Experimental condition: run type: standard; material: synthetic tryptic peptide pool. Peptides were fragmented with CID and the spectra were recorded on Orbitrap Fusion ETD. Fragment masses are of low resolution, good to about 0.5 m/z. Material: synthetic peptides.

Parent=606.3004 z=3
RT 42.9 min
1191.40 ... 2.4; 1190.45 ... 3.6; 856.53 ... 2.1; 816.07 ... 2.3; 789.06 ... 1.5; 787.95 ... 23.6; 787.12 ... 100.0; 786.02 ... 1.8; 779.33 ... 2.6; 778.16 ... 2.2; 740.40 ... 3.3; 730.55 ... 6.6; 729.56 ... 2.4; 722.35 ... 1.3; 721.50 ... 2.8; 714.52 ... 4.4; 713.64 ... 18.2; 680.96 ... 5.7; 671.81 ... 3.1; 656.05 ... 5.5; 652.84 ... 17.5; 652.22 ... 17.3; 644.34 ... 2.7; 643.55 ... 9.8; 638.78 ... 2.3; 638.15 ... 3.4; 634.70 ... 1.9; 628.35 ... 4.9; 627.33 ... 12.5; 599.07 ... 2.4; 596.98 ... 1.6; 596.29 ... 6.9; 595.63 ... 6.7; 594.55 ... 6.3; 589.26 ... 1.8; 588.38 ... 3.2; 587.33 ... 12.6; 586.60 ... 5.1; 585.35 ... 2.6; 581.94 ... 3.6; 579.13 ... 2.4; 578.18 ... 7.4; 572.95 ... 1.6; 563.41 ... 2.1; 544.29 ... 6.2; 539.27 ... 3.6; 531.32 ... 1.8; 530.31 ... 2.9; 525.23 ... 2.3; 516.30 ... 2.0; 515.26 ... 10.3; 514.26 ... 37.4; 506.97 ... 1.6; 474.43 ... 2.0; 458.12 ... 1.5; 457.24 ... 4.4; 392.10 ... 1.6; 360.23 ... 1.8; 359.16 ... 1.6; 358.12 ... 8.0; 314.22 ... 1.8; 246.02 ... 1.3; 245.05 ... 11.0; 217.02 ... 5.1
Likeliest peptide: DEFDNAHFTLLGVPNK - secure
Molecular formula: C82H121N21O26 | Theoretical neutral mass: 1815.8792 Da | Share of listed intensity explained: 63% | Precursor neutral mass: 1815.879 Da
Fragment annotation: y3 +PNK at 358.12; y4 +V at 457.24; y5 +G at 514.26; y6 +L at 627.33; y7 +L at 740.40; y10++ +HFT at 563.41; y12++ +NA at 656.05; y13++ +D at 713.64; y14++ +F at 787.12; b2 +DE at 245.05; b3 +F at 392.10; b9++ at 539.27; b10 +L at 1190.45; b11++ +L at 652.22; b12++ +G at 680.96; b13++ +V at 730.55; b11-H2O++ at 643.55; b12-H2O++ at 671.81; a2 at 217.02; y3 13C at 359.16; y4 13C at 458.12; y5 13C at 515.26; y6 13C at 628.35; b10 13C at 1191.40